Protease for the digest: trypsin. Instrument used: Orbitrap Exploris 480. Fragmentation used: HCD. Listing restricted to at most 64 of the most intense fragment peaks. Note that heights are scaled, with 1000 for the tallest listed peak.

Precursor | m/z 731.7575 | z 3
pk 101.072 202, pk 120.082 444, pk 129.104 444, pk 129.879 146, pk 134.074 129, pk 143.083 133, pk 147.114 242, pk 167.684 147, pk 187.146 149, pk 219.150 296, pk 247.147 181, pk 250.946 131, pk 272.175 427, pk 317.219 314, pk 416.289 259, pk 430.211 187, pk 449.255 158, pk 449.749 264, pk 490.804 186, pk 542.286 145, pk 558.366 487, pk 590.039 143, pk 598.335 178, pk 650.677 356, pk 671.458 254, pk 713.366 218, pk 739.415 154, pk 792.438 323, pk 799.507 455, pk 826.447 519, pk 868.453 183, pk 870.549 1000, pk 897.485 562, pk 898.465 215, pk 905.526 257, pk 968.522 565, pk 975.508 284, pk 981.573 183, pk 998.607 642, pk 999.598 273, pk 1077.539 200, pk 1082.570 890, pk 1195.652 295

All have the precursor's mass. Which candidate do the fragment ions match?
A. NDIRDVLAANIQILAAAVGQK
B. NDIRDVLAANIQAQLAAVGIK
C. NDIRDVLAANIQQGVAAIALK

Answer: B

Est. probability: 0.99
Marked peaks: y1 at 147.11 | y3 at 317.22 | y4 at 416.29 | y6 at 558.37 | y7 at 671.46 | y8 at 799.51 | y9 at 870.55 | y10 at 998.61 | b6 at 713.37 | b7 at 826.45 | b8 at 897.49 | b9 at 968.52 | b10 at 1082.57 | b11 at 1195.65 | b11^2 at 598.34 | y1-H2O at 129.10 | y10-NH3 at 981.57 | int AA at 143.08 | imm Q at 101.07